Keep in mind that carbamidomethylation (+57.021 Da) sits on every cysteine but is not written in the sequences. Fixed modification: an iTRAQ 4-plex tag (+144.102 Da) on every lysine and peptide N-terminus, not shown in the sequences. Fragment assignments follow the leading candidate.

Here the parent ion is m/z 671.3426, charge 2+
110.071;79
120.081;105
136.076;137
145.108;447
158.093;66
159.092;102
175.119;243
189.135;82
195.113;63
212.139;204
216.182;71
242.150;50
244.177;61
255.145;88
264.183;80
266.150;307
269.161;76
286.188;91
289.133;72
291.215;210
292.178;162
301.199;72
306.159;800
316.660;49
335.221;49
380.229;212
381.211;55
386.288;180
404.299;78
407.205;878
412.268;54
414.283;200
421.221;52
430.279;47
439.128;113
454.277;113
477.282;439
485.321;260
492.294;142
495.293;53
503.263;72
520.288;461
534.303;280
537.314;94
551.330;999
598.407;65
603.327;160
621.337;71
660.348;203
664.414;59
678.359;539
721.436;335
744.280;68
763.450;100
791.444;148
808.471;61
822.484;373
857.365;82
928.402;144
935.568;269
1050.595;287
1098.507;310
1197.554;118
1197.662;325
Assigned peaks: imm. Y = 136.076 | cleaved tag = 145.108 | y1-NH3 = 158.093 | y1 = 175.119 | a1 = 216.182 | int(GLA) = 242.150 | b1 = 244.177 | y2-NH3 = 289.133 | b2 = 301.199 | y2 = 306.159 | a3 = 386.288 | b3 = 414.283 | int(CYD) = 439.128 | b4 = 485.321 | b5 = 598.407 | y5 = 744.280 | y6 = 857.365 | y7 = 928.402 | y9 = 1098.507
Proposed sequence: VGLAICYDMR (0.99)
Modifications: only the fixed ones; Calculated mass: 1340.6703 Da; Precursor mass error: +0.3 ppm; Bonds covered: 7 of 9; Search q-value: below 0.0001; Protein match: Deaminated glutathione amidase (Nit1, Q8VDK1); Organism: Mus musculus; Observed mass: 1340.671 Da

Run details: The specimen is from Mus musculus. The sample: material: sperm; itraq mix: Cmtm4 knockout and wild type. Protein digestion was performed with trypsin. Acquired on Q Exactive.